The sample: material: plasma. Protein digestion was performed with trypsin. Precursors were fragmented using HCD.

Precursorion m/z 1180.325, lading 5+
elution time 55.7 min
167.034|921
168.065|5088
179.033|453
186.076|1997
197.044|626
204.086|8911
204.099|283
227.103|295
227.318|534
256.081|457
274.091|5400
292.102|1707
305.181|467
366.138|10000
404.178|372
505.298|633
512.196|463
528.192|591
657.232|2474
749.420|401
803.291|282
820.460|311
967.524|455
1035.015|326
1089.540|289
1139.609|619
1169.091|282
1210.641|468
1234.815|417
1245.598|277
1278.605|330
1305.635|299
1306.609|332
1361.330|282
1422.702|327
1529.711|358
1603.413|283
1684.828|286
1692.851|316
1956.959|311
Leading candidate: unassigned
Observed mass: 5896.589 Da